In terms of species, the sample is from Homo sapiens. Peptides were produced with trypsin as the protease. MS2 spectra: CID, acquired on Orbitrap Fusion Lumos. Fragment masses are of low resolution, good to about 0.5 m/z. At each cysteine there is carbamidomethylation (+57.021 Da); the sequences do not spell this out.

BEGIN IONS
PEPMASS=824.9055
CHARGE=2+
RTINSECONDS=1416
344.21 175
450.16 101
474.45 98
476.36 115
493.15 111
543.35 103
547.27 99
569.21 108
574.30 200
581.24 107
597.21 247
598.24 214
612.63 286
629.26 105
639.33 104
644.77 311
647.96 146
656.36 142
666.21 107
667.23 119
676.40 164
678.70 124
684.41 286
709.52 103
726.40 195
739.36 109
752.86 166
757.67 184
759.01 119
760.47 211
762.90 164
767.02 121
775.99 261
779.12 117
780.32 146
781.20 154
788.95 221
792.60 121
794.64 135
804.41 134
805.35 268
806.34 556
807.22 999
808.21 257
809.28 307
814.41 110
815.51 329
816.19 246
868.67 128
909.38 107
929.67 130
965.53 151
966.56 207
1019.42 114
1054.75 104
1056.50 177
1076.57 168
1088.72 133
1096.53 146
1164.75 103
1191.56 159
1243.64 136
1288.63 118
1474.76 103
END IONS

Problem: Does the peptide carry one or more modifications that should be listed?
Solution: The answer is no.

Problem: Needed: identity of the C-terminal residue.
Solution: That is arginine (R).

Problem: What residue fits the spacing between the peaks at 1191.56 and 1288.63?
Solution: That is a gap of 97.07, so it matches proline (P) (residue mass 97.05).

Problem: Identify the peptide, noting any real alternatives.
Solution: RGFPPEAINNFCAR, secure, 99%

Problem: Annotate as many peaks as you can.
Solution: 344.21 (b3-NH3); 644.77 (y11++); 656.36 (a6); 666.21 (b6-H2O); 667.23 (y5 or b6-NH3); 684.41 (b6); 781.20 (y6); 815.51 (precursor-H2O++); 868.67 (b8); 965.53 (y8 or b9-NH3); 1096.53 (b10); 1191.56 (y10); 1243.64 (b11); 1288.63 (y11); 1474.76 (b13)

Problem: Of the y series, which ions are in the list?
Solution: y6, y10 and y11.